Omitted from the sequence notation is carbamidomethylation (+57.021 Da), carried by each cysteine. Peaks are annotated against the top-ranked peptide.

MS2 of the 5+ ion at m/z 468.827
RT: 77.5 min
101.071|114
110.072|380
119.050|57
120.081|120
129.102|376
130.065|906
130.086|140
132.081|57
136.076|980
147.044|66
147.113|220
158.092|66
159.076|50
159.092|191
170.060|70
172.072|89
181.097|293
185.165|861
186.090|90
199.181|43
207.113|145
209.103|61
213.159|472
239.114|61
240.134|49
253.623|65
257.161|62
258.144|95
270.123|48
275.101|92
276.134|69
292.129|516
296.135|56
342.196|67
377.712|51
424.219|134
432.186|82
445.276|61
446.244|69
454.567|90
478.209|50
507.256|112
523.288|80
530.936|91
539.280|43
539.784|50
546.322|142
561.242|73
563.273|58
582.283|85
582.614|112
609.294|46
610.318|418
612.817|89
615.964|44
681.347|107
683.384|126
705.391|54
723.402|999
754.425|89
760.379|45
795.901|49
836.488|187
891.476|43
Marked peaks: 101.07 (Q immonium), 110.07 (H immonium), 120.08 (F immonium), 129.10 (y1-H2O+), 130.09 (y1-NH3+), 136.08 (Y immonium), 147.11 (y1+), 159.09 (W immonium), 257.16 (y2-H2O+), 258.14 (y2-NH3+), 275.10 (b2-NH3+), 292.13 (b2+), 296.14 (int GTH), 342.20 (y6++), 377.71 (y7++), 445.28 (y4+), 446.24 (y8++), 454.57 (y11+++), 478.21 (b3+), 507.26 (y13+++), 530.94 (y14+++), 539.28 (y9++), 539.78 (y9++ 13C), 546.32 (y5+), 561.24 (b4-H2O+), 612.82 (y10++), 681.35 (y11++), 683.38 (y6+), 754.43 (y7+), 760.38 (y13++), 795.90 (y14++), 891.48 (y8+)
Peptide candidates:
1) YQWTGNAGTHFWHAHTGLQK, secure
Bond coverage: 13 of 19; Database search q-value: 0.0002; Order not fixed by the main ion series: Y1-Q2, T4-N6, G8-T9, G17-Q19

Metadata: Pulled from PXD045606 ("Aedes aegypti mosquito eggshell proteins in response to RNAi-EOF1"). The sample derives from Aedes aegypti aegypti. Conditions of this sample: material: eggshell from mature ovarian follicles; extract: 6 M guanidine hydrochloride extraction, gel band; time: 4 days after blood meal. The protease used was trypsin. The instrument was Q Exactive Plus.